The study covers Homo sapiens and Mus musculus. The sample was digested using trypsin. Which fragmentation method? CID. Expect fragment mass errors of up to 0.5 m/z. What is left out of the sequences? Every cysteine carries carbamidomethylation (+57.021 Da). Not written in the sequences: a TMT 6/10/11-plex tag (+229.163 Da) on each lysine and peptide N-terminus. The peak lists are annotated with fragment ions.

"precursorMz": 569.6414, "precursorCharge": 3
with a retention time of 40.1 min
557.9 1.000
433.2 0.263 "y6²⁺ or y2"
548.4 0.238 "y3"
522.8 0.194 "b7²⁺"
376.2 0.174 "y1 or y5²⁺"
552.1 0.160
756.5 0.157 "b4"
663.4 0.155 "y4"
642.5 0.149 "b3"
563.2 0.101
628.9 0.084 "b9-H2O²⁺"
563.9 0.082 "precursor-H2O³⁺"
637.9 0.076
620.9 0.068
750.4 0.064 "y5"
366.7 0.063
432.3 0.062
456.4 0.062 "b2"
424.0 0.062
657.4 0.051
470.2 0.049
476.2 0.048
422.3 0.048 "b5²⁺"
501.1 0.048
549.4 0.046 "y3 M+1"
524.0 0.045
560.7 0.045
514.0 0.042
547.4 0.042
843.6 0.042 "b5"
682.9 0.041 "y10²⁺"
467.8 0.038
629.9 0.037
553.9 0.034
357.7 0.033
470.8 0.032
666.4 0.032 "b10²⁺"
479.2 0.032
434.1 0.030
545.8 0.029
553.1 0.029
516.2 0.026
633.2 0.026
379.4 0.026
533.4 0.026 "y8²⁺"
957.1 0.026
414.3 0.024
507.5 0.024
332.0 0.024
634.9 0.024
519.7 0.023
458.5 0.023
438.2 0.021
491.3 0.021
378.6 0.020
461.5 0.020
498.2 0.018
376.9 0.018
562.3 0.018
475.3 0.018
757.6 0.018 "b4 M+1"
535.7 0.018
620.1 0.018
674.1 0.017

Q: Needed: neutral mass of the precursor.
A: It comes to 1705.902 Da, via (m/z − 1.00728) × 3.

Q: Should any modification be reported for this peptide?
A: Nope.

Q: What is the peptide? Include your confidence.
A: LLWNSNSDDGK [0.99]

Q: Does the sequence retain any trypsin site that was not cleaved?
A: The peptide contains none.

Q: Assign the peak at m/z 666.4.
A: m/z 666.4, ion b10²⁺, the first 10 residues (LLWNSNSDDG), charge 2+.